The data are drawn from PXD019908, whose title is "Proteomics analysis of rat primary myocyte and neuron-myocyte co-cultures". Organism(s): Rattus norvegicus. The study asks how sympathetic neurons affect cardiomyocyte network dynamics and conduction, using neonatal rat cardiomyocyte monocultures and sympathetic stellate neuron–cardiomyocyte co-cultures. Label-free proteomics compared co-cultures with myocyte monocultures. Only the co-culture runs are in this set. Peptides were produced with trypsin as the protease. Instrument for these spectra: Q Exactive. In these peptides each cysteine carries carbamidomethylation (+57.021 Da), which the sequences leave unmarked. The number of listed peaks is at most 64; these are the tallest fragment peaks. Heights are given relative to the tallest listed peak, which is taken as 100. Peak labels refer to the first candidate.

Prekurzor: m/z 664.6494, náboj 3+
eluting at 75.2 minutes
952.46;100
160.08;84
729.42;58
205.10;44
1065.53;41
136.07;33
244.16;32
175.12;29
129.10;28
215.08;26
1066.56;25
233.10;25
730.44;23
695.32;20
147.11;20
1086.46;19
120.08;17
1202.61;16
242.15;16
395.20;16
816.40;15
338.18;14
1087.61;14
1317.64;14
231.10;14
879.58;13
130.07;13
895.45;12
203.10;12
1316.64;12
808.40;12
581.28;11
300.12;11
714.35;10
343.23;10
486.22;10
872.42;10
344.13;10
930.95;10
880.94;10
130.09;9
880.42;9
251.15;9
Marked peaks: 175.12 y1, 338.18 y2, 395.20 y3, 581.28 y4, 695.32 y5, 808.40 y6, 895.45 y7, 952.46 y8, 1065.53 y9, 1202.61 y10, 1316.64 y11, 880.42 y15²⁺, 930.95 y16²⁺, 233.10 b2, 714.35 y12-NH3²⁺, 215.08 b2-H2O, 344.13 b3-H2O, 205.10 a2, 203.10 internal TE-CO, 231.10 internal TE, 251.15 internal HI, 136.07 immonium Y, 1317.64 y11 iso1
Peptide candidates:
1. MTESVQNHIGSLNWGYR	99%
PTMs: none
Chemical formula: C86H130N26O27S
Mass error: -2.8 ppm
Backbone bonds with an ion: 13 of 16
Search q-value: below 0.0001
Source protein: Thioredoxin reductase 1, cytoplasmic (Txnrd1, O89049)
Position in protein: 101-117
Taxon: Rattus norvegicus